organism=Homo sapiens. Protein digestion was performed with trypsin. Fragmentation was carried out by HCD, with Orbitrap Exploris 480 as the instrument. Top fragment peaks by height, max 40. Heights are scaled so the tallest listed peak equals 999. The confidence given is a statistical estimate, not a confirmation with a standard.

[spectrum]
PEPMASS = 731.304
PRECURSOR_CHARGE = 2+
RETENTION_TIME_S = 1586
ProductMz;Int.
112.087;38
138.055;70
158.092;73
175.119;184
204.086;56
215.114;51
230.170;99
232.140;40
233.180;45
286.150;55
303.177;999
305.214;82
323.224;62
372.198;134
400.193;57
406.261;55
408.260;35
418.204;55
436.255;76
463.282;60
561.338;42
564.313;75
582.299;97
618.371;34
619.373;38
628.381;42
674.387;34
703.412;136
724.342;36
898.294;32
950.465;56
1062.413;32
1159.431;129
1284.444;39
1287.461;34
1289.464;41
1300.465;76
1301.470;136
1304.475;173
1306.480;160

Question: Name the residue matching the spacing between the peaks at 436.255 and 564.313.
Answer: The gap amounts to 128.058; the matching residue is glutamine (Q) at residue mass 128.059.

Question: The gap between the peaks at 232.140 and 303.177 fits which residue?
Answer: Gap 71.037: alanine (A), residue mass 71.037.

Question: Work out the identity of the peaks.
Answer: 112.087: R-NH3 immonium, 158.092: y1-NH3+, 175.119: y1+, 215.114: y2-NH3+, 232.140: y2+, 286.150: y3-NH3+, 303.177: y3+, 305.214: intact tag, 400.193: y4-H2O+, 408.260: a1+, 418.204: y4+, 436.255: b1+, 564.313: b2+, 724.342: b3+, 898.294: y7+, 1159.431: b6+

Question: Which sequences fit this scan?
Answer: [TMTpro]-MQC[Carbamidomethyl]C[Carbamidomethyl]C[Carbamidomethyl]DAGR (secure)

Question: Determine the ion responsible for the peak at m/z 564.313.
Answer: What appears at m/z 564.313 is b2+, namely the first 2 residues (MQ), charge 1+.

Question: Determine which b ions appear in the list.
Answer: b1, b2, b3 and b6.

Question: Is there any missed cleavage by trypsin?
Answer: The peptide contains none.

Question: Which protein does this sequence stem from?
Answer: Fibrillin-1 (FBN1, P35555), residues 356 to 364.